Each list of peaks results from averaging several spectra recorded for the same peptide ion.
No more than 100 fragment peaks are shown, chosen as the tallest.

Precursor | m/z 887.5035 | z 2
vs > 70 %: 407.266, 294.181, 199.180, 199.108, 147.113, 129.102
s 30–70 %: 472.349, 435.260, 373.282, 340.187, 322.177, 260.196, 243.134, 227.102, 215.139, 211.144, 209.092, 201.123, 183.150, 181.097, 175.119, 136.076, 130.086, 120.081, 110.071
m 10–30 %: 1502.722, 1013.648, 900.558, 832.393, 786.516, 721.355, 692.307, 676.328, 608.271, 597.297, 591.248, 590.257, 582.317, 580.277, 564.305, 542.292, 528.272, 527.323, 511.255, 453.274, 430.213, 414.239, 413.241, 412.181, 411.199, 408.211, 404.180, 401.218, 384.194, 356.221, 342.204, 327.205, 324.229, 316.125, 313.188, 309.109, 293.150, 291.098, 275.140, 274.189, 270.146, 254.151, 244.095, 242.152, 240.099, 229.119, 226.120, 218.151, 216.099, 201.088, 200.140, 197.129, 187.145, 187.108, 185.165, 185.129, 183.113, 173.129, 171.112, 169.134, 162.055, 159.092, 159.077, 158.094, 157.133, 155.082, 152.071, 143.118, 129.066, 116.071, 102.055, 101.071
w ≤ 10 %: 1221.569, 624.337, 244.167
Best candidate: EPIIEY[+15.9949]LNSNIVLLK (prob. 99%)
Molecular formula: C82H136N18O25
Calculated mass: 1772.9924 Da
Share of listed intensity explained: 36%
Source protein: Aconitate hydratase B (acnB, P36683)
Organism: Escherichia coli
Ion assignments: a1 102.055 | y1-H2O 129.102 | y1-NH3 130.086 | immonium Y 136.076 | y1 147.113 | a2 199.108 | b2-H2O 209.092 | b2 227.102 | y2 260.196 | int NSN 316.125 | b3-H2O 322.177 | int PII 324.229 | int NIV 327.205 | b3 340.187 | int IIE 356.221 | y3 373.282 | int SNIV 414.239 | b4-H2O 435.260 | b4 453.274 | y4 472.349 | b5-H2O 564.305 | b5 582.317 | y7 786.516 | y8 900.558 | y9 1013.648

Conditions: The material is from Escherichia coli. Peptide fragmentation: HCD.